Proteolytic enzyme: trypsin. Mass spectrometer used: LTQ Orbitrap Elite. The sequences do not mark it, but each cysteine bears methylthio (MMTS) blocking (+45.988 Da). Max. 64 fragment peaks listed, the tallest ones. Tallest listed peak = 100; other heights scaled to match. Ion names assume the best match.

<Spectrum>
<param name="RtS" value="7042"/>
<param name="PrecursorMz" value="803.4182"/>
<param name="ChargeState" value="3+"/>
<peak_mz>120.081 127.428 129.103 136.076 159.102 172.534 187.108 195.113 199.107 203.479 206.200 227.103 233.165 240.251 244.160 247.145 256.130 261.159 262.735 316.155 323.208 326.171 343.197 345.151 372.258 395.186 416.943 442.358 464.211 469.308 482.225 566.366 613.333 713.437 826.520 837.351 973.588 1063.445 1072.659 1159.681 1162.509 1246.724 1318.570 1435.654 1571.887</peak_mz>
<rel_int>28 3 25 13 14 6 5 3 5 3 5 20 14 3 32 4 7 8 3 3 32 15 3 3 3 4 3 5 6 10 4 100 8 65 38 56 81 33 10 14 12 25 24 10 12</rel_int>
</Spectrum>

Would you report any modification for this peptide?
The answer is no.

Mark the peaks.
immonium F (120.081); y1-H2O (129.103); internal VS (187.108); internal PP (195.113); internal PE-CO (199.107); internal PE (227.103); internal FI-CO (233.165); internal VF (247.145); internal FI (261.159); internal PPK (323.208); internal VPE (326.171); y3 (372.258); y4 (469.308); y5 (566.366); y6 (713.437); y7 (826.520); b7 (837.351); y8 (973.588); b9 (1063.445); y9 (1072.659); y10 (1159.681); b10 (1162.509); y11 (1246.724); b12-H2O (1318.570); b13 (1435.654); y14 (1571.887)

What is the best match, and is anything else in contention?
KPCICTVPEVSSVFIFPPKPK
Confidence in the match: highly likely